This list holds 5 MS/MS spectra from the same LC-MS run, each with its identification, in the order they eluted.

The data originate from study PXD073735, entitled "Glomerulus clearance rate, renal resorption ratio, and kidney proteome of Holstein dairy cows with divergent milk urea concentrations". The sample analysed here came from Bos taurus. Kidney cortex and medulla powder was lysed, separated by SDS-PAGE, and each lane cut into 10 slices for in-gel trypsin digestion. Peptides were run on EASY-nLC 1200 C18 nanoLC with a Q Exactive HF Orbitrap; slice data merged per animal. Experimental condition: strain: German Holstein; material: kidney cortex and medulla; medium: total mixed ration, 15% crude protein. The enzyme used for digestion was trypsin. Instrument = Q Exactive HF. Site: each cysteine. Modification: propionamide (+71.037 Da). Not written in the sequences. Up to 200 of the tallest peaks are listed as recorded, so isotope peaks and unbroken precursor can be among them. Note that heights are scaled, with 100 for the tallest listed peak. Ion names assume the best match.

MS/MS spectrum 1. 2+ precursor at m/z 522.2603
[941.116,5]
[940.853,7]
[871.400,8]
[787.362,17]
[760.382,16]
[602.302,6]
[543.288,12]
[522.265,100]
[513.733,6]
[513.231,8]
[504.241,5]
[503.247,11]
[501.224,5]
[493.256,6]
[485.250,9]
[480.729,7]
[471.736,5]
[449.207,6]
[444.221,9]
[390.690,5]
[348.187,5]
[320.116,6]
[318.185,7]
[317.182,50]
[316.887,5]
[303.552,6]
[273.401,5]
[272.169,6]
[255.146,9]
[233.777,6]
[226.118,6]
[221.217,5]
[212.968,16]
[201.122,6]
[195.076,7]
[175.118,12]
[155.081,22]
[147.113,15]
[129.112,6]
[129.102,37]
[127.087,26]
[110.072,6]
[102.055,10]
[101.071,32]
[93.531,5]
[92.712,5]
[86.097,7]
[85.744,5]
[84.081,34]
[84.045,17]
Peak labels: 175.118 -> y1; 444.221 -> y4; 543.288 -> y5; 787.362 -> y7; 501.224 -> b4; 449.207 -> y8-H2O^2; 84.045 -> imm. E-H2O; 84.081 -> imm. K-NH3; 101.071 -> imm. Q; 102.055 -> imm. E
Suggested sequence: KQEDVPGDR [0.90]

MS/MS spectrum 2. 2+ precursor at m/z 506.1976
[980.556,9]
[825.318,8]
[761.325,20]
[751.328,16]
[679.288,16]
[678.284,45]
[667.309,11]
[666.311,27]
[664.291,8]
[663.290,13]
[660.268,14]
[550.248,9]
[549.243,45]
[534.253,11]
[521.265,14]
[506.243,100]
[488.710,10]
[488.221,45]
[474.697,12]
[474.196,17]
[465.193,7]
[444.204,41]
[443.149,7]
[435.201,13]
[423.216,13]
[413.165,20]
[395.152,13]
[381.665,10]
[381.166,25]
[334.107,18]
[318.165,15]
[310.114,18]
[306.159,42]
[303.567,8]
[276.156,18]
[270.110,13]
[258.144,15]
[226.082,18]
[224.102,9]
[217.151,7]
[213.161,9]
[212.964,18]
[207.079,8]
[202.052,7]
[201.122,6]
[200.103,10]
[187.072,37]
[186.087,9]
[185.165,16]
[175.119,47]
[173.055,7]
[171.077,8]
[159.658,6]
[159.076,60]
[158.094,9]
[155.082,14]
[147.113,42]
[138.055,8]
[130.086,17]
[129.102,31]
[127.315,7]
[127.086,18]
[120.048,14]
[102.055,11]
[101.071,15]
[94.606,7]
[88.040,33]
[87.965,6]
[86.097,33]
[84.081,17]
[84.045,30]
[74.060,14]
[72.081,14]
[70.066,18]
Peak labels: 175.119 -> y1; 306.159 -> y2; 435.201 -> y3; 549.243 -> y4; 678.284 -> y5; 825.318 -> y6; 413.165 -> y6^2; 187.072 -> b2; 334.107 -> b3; 158.094 -> y1-NH3; 761.325 -> y6-CH4SO; 381.166 -> y6-CH4SO^2; 270.110 -> b3-CH4SO; 88.040 -> a1; 159.076 -> a2; 474.196 -> prec-CH4SO^2; 84.045 -> imm. E-H2O; 102.055 -> imm. E; 381.665 -> y6-CH4SO^2 iso1; 474.697 -> prec-CH4SO^2 iso1; 550.248 -> y4 iso1; 679.288 -> y5 iso1
Suggested sequence: DAM(ox)ENEMR [0.99]

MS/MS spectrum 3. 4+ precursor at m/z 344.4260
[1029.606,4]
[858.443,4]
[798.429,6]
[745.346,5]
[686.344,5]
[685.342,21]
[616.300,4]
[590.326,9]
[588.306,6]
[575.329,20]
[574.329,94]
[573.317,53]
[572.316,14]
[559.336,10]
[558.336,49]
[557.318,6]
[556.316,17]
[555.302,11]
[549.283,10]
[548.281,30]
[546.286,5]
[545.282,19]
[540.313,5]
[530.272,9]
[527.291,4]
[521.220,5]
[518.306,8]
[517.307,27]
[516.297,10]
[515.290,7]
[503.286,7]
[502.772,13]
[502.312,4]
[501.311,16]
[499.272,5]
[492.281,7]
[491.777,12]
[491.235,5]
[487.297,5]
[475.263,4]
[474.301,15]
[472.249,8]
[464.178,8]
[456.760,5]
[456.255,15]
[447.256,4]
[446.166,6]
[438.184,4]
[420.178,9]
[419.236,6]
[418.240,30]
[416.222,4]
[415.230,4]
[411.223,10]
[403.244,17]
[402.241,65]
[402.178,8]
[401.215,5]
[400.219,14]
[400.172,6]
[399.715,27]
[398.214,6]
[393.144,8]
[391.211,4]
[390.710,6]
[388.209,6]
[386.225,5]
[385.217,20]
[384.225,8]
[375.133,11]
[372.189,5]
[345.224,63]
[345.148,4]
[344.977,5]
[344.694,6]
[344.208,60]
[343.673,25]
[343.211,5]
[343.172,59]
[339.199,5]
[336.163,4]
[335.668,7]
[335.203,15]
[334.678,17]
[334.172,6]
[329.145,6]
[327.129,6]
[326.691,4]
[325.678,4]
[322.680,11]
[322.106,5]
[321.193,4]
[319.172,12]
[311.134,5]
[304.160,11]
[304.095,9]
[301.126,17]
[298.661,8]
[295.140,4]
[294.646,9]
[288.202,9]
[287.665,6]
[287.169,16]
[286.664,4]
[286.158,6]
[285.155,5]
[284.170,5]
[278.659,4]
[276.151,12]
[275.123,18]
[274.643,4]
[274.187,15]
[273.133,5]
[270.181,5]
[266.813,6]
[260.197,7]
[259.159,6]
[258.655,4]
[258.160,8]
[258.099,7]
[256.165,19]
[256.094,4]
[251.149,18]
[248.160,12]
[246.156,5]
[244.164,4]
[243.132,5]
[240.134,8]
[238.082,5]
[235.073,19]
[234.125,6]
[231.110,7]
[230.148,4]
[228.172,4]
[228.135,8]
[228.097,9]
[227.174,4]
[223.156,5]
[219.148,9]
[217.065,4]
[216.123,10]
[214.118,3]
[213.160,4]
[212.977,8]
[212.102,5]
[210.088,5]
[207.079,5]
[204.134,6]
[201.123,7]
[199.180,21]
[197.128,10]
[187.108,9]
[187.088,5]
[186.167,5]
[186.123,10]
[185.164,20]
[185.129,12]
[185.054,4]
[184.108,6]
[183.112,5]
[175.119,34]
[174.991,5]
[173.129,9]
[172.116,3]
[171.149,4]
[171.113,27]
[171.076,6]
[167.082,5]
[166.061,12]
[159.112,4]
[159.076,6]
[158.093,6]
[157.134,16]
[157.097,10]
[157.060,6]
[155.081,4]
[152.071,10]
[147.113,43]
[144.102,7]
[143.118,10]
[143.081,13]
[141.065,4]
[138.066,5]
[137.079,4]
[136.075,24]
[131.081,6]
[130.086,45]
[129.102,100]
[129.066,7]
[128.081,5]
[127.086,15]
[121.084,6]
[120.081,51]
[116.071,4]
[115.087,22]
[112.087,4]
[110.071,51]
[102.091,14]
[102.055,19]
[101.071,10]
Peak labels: 147.113 -> y1; 248.160 -> y2; 411.223 -> y3; 548.281 -> y4; 274.643 -> y4^2; 685.342 -> y5; 798.429 -> y6; 399.715 -> y6^2; 266.813 -> y6^3; 456.255 -> y7^2; 491.777 -> y8^2; 527.291 -> y9^2; 235.073 -> b2; 322.106 -> b3; 393.144 -> b4; 464.178 -> b5; 129.102 -> y1-H2O; 130.086 -> y1-NH3; 230.148 -> y2-H2O; 116.071 -> y2-NH3^2; 530.272 -> y4-H2O; 334.172 -> y5-H2O^2; 390.710 -> y6-H2O^2; 447.256 -> y7-H2O^2; 171.076 -> b2-CH4SO; 217.065 -> b2-H2O; 304.095 -> b3-H2O; 329.145 -> b4-CH4SO; 375.133 -> b4-H2O; 446.166 -> b5-H2O; 207.079 -> a2; 256.165 -> int(AAL); 388.209 -> int(IHH); 402.178 -> int(HYT); 110.071 -> imm. H; 136.075 -> imm. Y; 137.079 -> imm. Y iso1; 391.211 -> y6-H2O^2 iso1; 400.219 -> y6^2 iso1; 456.760 -> y7^2 iso1; 492.281 -> y8^2 iso1; 549.283 -> y4 iso1; 686.344 -> y5 iso1
Suggested sequence: M(ox)SSAALIHHYTK [0.99]

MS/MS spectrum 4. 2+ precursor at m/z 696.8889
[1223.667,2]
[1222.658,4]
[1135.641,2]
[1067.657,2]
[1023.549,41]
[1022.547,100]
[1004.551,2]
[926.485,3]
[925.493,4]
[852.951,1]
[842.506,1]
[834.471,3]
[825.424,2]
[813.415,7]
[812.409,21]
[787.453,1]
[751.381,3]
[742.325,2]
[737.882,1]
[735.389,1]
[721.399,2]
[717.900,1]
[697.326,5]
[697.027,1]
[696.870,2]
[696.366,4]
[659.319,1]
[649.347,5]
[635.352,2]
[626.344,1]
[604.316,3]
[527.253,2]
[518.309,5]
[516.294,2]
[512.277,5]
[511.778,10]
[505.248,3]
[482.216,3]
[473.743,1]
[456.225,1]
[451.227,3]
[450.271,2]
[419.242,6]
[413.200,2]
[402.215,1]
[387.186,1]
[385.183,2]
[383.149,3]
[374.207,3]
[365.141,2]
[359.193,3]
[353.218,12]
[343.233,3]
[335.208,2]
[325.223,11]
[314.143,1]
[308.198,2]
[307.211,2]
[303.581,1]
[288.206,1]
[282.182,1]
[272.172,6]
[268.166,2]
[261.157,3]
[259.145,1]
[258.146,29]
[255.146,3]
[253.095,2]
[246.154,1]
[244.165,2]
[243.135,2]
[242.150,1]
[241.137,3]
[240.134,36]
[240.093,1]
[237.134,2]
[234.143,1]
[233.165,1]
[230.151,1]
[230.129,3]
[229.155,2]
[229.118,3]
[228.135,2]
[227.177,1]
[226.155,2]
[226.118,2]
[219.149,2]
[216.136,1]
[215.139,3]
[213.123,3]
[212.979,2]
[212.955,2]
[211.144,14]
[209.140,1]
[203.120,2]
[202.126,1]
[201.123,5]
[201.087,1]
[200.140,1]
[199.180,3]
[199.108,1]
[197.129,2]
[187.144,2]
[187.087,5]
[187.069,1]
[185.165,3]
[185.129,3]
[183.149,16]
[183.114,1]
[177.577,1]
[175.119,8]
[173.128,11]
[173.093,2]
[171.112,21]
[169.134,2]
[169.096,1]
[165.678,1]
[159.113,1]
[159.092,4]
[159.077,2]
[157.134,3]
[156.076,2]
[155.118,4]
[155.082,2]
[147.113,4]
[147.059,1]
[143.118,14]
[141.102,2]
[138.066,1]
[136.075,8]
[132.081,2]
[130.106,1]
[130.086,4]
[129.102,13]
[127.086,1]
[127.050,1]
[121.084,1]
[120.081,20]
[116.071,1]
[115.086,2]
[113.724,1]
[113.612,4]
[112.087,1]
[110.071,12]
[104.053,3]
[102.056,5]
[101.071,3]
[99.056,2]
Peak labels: 175.119 -> y1; 272.172 -> y2; 419.242 -> y3; 518.309 -> y4; 649.347 -> y5; 812.409 -> y6; 925.493 -> y7; 1022.547 -> y8; 511.778 -> y8^2; 1135.641 -> y9; 1222.658 -> y10; 171.112 -> b2; 258.146 -> b3; 255.146 -> y2-NH3; 402.215 -> y3-NH3; 240.134 -> b3-H2O; 353.218 -> b4-H2O; 450.271 -> b5-H2O; 143.118 -> a2; 230.151 -> a3; 173.128 -> int(LS-CO); 183.114 -> int(LS-H2O); 183.149 -> int(IP-CO); 201.123 -> int(LS); 211.144 -> int(IP); 374.207 -> int(PIY); 505.248 -> int(PIYM); 604.316 -> int(PIYMV); 751.381 -> int(PIYMVF); 104.053 -> imm. M; 112.087 -> imm. R-NH3; 120.081 -> imm. F; 136.075 -> imm. Y; 121.084 -> imm. F iso1; 202.126 -> int(LS) iso1; 241.137 -> b3-H2O iso1; 512.277 -> y8^2 iso1; 813.415 -> y6 iso1; 1023.549 -> y8 iso1; 1223.667 -> y10 iso1
Suggested sequence: GLSIPIYMVFPR [0.99]

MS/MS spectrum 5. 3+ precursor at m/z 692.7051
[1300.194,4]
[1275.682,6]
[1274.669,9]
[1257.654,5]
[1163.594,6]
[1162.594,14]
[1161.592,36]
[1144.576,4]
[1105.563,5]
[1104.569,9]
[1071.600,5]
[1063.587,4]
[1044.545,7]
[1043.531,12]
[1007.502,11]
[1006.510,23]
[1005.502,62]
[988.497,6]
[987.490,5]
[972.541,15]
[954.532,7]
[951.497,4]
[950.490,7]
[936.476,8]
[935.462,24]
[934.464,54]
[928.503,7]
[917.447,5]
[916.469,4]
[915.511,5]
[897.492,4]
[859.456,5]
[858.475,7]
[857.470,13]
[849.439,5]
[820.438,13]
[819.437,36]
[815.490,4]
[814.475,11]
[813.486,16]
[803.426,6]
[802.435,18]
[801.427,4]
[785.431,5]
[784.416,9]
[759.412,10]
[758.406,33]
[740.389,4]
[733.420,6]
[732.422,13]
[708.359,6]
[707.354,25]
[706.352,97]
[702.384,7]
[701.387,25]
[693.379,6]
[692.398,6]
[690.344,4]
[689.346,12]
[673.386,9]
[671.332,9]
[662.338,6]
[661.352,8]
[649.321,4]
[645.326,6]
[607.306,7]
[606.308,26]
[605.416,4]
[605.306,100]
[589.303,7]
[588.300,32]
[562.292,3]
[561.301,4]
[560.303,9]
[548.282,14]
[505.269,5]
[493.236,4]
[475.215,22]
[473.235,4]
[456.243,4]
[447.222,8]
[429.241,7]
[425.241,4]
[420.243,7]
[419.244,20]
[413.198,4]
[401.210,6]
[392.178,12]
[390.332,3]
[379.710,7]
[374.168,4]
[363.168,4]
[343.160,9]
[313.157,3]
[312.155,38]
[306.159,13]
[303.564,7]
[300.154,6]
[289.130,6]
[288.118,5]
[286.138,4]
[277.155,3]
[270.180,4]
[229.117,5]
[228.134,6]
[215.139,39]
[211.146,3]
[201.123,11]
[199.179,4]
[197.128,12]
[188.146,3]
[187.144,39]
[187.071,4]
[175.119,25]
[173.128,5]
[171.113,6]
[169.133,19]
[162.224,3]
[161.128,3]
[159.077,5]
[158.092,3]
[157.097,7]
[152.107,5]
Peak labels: 175.119 -> y1; 306.159 -> y2; 419.244 -> y3; 548.282 -> y4; 605.306 -> y5; 706.352 -> y6; 819.437 -> y7; 934.464 -> y8; 1005.502 -> y9; 1104.569 -> y10; 1161.592 -> y11; 1274.669 -> y12; 215.139 -> b2; 689.346 -> b6; 802.435 -> b7; 915.511 -> b8; 972.541 -> b9; 1071.600 -> b10; 1257.654 -> b12; 158.092 -> y1-NH3; 289.130 -> y2-NH3; 801.427 -> y7-H2O; 917.447 -> y8-NH3; 987.490 -> y9-H2O; 1144.576 -> y11-NH3; 197.128 -> b2-H2O; 671.332 -> b6-H2O; 784.416 -> b7-H2O; 954.532 -> b9-H2O; 187.144 -> a2; 661.352 -> a6; 157.097 -> int(GV); 159.077 -> int(TG); 171.113 -> int(LG); 187.071 -> int(AD); 201.123 -> int(DL-CO); 228.134 -> int(GVA); 229.117 -> int(DL); 270.180 -> int(LGV); 277.155 -> int(YL); 286.138 -> int(VAD); 288.118 -> int(TGE); 300.154 -> int(ADL); 312.155 -> int(PVD); 343.160 -> int(GVAD); 392.178 -> int(DYL); 475.215 -> int(PVDY); 588.300 -> int(PVDYL); 701.387 -> int(PVDYLL); 188.146 -> a2 iso1; 313.157 -> int(PVD) iso1; 420.243 -> y3 iso1; 589.303 -> int(PVDYL) iso1; 606.308 -> y5 iso1; 607.306 -> y5 iso2; 690.344 -> b6 iso1; 702.384 -> int(PVDYLL) iso1; 707.354 -> y6 iso1; 708.359 -> y6 iso2; 820.438 -> y7 iso1; 935.462 -> y8 iso1; 988.497 -> y9-H2O iso1; 1006.510 -> y9 iso1; 1105.563 -> y10 iso1; 1162.594 -> y11 iso1; 1163.594 -> y11 iso2; 1275.682 -> y12 iso1
Suggested sequence: ITPVDYLLGVADLTGELMR [0.99]